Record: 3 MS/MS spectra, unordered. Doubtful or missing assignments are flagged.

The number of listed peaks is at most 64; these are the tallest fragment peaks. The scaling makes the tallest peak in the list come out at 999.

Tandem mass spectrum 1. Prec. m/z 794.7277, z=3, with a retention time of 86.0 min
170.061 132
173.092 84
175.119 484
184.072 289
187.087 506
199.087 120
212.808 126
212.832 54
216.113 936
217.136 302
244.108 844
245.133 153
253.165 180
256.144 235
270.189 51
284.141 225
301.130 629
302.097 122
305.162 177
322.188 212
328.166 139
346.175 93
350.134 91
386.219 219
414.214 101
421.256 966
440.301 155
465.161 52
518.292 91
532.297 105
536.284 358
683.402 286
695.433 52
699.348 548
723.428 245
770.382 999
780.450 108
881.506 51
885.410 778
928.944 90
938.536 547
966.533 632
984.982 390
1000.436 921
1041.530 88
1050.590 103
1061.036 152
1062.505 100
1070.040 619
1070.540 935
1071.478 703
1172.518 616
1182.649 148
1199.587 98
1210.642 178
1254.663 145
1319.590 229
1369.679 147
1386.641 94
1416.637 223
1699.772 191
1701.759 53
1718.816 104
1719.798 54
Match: GWGIIRPWPFTADDAYDVFR
Posterior probability: 75%
Other candidates: none
Measured neutral mass: 2381.161 Da
Assignments: 770.382 -> y6+, 421.256 -> y3+, 216.113 -> a2+, 1070.540 -> y18++ 13C, 1000.436 -> y8+, 244.108 -> b2+, 885.410 -> y7+, 1071.478 -> y9+, 966.533 -> b8+, 301.130 -> b3+, 1070.040 -> y18++, 1172.518 -> y10+, 699.348 -> y5+, 938.536 -> a8+, 175.119 -> y1+, 984.982 -> y16++, 536.284 -> y4+, 683.402 -> b6+, 256.144 -> internal-PW-CO, 1319.590 -> y11+, 284.141 -> internal-PW, 1416.637 -> y12+, 386.219 -> a4+, 322.188 -> y2+, 1699.772 -> y14+, 1210.642 -> b10+, 305.162 -> y2-NH3+, 440.301 -> internal-GIIR, 1061.036 -> y18-H2O++, 328.166 -> internal-PFT-H2O, 302.097 -> internal-ADD, 780.450 -> b7+, 532.297 -> b9++, 414.214 -> b4+, 346.175 -> internal-PFT, 350.134 -> internal-DAY, 1041.530 -> y17++, 173.092 -> internal-TA, 465.161 -> internal-DDAY

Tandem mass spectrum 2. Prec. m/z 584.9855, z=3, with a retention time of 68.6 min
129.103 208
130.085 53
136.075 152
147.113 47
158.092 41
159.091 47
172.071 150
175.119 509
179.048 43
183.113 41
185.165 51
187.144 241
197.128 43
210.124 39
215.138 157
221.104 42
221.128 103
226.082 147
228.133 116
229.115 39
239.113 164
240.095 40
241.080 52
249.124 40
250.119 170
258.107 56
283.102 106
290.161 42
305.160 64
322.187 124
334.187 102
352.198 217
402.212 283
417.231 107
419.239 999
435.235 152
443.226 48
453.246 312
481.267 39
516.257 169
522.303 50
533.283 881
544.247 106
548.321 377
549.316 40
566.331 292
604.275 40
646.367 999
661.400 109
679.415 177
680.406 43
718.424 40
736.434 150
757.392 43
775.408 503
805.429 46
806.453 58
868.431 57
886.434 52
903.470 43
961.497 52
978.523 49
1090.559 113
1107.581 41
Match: TIHTLLGNQELNPFR
Posterior probability: 75%
Other candidates: none
Measured neutral mass: 1751.935 Da
Assignments: 419.239 -> y3+, 646.367 -> y5+, 533.283 -> y4+, 175.119 -> y1+, 775.408 -> y6+, 548.321 -> b5-H2O+, 453.246 -> b4+, 566.331 -> b5+, 402.212 -> y3-NH3+, 187.144 -> a2+, 352.198 -> b3+, 679.415 -> b6+, 516.257 -> y4-NH3+, 239.113 -> internal-HT, 215.138 -> b2+, 435.235 -> b4-H2O+, 172.071 -> internal-GN, 736.434 -> b7+, 322.187 -> y2+, 228.133 -> internal-LN, 1090.559 -> b10-NH3+, 661.400 -> b6-H2O+, 417.231 -> b8-NH3++, 334.187 -> b3-H2O+, 305.160 -> y2-NH3+, 258.107 -> internal-QE, 886.434 -> y7-NH3+, 197.128 -> b2-H2O+, 757.392 -> y6-H2O+, 903.470 -> y7+, 221.104 -> internal-HT-H2O, 158.092 -> y1-NH3+, 1107.581 -> b10+, 718.424 -> b7-H2O+, 210.124 -> y3++

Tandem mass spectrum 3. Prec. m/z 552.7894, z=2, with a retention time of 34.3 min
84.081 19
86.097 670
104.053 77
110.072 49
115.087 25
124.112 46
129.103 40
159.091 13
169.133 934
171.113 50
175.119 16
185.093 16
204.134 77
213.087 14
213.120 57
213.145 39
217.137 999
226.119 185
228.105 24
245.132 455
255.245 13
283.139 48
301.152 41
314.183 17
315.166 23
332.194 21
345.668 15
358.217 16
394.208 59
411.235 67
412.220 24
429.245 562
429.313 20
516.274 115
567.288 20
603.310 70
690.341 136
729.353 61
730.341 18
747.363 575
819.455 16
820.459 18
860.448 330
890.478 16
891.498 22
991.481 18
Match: LMLGSSSPQGK
Posterior probability: 75%
Other candidates: none
Measured neutral mass: 1103.564 Da
Assignments: 217.137 -> a2+, 86.097 -> imm. L/I, 747.363 -> y8+, 429.245 -> y4+, 245.132 -> b2+, 860.448 -> y9+, 226.119 -> internal-PQ, 690.341 -> y7+, 516.274 -> y5+, 104.053 -> imm. M, 204.134 -> y2+, 603.310 -> y6+, 411.235 -> y4-H2O+, 729.353 -> y8-H2O+, 171.113 -> internal-LG, 283.139 -> internal-PQG, 129.103 -> y1-H2O+, 412.220 -> y4-NH3+, 315.166 -> y3-NH3+, 332.194 -> y3+, 84.081 -> imm. K-NH3, 991.481 -> y10+, 730.341 -> y8-NH3+, 314.183 -> y3-H2O+, 185.093 -> internal-SP, 358.217 -> b3+

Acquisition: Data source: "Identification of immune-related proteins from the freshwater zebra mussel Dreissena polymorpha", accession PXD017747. The sample is from Dreissena polymorpha. The protein sample was treated with trypsin for digestion. Analysis was carried out on Q Exactive HF.